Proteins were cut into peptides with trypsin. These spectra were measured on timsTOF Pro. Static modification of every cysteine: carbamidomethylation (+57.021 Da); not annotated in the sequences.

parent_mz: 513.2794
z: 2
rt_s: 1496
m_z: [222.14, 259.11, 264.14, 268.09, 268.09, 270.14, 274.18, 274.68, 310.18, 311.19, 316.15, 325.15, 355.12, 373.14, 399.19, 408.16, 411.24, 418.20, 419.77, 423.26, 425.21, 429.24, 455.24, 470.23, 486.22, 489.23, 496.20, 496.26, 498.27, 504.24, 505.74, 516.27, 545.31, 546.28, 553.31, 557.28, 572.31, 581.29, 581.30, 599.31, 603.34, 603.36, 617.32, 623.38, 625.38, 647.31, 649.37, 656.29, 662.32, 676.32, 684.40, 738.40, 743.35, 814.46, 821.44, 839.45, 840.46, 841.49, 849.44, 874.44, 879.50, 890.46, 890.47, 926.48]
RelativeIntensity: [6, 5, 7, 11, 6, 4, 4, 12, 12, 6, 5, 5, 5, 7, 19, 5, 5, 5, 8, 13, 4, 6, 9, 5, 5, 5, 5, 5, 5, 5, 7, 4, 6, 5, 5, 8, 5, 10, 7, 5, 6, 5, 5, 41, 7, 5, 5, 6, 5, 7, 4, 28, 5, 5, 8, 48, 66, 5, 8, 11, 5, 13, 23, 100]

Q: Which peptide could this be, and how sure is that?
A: VSTN(deam)SILYK (99%)

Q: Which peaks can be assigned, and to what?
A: 270.14 is b3-H2O, 310.18 is y2, 316.15 is N(deam)SI internal, 423.26 is y3, 455.24 is y8-NH3++, 623.38 is y5, 738.40 is y6, 821.44 is y7-H2O, 839.45 is y7, 926.48 is y8

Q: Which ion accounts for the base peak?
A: The ion observed at m/z 926.48 is y8. It represents the last 8 residues (STNSILYK), charge 1+.